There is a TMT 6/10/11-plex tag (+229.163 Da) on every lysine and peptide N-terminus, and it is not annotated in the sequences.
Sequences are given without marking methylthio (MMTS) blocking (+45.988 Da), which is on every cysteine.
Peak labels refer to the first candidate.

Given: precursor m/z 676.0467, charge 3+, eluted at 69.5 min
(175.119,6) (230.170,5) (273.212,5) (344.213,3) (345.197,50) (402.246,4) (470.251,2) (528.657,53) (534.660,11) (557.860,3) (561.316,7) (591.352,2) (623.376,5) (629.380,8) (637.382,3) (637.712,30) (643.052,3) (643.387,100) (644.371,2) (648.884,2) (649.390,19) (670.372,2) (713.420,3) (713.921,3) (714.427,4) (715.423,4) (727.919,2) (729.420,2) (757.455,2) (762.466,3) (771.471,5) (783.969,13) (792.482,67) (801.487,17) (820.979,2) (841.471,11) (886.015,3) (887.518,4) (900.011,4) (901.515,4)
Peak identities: 643.387 (prec-H3PO4 3+), 792.482 (y11-H3PO4 2+), 345.197 (b1), 841.471 (y11 2+), 561.316 (y11 3+), 175.119 (y1), 230.170 (cleaved tag), 402.246 (y3), 557.860 (y7 2+), 644.371 (y5), 670.372 (prec-NH3 3+), 820.979 (b10-H3PO4 2+), 757.455 (y6)
Peptide: DPRFS(+79.97)KILENLR
Certainty: near certain, 99%
Alternatives: n/a
Mass error: +0.2 ppm | Matched intensity: 55% | Bonds covered: 6 of 11 | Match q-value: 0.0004 | Source protein: Creatine kinase S-type, mitochondrial (Ckmt2, Q6P8J7) | Protein's organism: Mus musculus | Neutral mass: 2025.118 Da

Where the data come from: Sample from Mus musculus. Experimental condition: strain: C57BL/6J; material: quadriceps muscle; extract: TiO2 phosphopeptide enrichment (acetyl-lysine flow-through); sex: female; mixed groups: young, aged, aged + Corylin, pooled reference. Digestion protease: trypsin. Instrument: Orbitrap Fusion Lumos.